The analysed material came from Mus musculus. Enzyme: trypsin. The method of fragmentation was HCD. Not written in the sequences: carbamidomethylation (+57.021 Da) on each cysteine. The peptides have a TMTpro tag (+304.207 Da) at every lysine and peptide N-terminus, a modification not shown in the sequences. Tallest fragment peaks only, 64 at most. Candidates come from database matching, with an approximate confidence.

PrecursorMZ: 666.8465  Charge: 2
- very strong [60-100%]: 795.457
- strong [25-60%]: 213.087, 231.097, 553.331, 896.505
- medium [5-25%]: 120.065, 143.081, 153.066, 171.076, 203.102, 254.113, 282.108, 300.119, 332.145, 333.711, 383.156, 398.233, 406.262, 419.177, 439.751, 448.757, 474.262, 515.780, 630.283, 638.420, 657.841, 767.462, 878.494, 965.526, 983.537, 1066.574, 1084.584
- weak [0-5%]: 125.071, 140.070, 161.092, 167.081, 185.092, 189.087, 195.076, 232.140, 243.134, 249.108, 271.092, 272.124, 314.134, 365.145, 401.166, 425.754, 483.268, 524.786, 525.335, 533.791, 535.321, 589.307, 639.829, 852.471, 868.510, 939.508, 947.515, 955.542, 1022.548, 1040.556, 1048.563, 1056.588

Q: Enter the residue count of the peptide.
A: The peptide has 9 residues.

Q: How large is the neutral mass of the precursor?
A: 1331.678 Da = 2 × (m/z − 1.00728).

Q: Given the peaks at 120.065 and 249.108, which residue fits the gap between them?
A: Gap 129.043: glutamate (E), residue mass 129.043.

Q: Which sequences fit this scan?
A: TFLETSTET - 99%

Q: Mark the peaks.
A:
  120.065 y1
  161.092 internal TS-CO
  171.076 internal TS-H2O
  189.087 internal TS
  231.097 y2-H2O
  243.134 internal LE
  249.108 y2
  332.145 y3-H2O
  406.262 b1
  419.177 y4-H2O
  525.335 a2
  535.321 b2-H2O
  553.331 b2
  638.420 a3
  657.841 parent-H2O++
  767.462 a4
  795.457 b4
  868.510 a5
  878.494 b5-H2O
  896.505 b5
  955.542 a6
  965.526 b6-H2O
  983.537 b6
  1056.588 a7
  1066.574 b7-H2O
  1084.584 b7